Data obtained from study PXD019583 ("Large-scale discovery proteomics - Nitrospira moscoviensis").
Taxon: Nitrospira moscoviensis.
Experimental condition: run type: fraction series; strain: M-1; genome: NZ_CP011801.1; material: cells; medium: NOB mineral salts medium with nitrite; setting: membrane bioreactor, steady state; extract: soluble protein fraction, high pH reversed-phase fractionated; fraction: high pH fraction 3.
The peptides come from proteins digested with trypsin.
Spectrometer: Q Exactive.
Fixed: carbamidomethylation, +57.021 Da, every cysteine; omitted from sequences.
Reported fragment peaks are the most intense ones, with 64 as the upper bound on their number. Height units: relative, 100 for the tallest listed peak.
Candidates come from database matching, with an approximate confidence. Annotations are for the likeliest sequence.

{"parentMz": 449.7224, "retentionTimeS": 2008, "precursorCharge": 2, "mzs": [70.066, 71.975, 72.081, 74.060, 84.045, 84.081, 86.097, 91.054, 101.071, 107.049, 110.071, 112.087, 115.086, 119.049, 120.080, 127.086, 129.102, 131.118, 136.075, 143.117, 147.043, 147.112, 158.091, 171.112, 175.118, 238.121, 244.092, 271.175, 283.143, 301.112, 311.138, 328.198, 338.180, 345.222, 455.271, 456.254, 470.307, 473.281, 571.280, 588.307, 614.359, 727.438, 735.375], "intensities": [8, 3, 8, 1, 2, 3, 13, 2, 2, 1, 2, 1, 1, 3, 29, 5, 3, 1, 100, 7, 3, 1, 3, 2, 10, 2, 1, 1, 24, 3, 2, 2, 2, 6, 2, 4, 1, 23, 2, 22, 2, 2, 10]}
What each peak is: y1 +R 175.118, y3 +GL 345.222, y4 +Q 473.281, y5 +D 588.307, y6 +F 735.375, b2 +YF 311.138, y1-NH3 158.091, y2-NH3 271.175, y3-NH3 328.198, y4-H2O 455.271, y4-NH3 456.254, y5-NH3 571.280, a2 283.143, GL-CO internal 143.117, GL internal 171.112, DQ internal 244.092, DQG internal 301.112, immonium Q-NH3 84.045, immonium L/I 86.097, immonium Q 101.071, immonium R-NH3 112.087, immonium F 120.080, immonium Y 136.075
Leading candidate: YFDQGLR
Certainty: 99%
Alternative assignments: -
Modified residues: none
Chemical formula: C41H59N11O12
Share of listed intensity explained: 83%
Backbone bonds with an ion: 5 of 6
Neutral mass: 897.430 Da
Order not shown by the fragments: G5-L6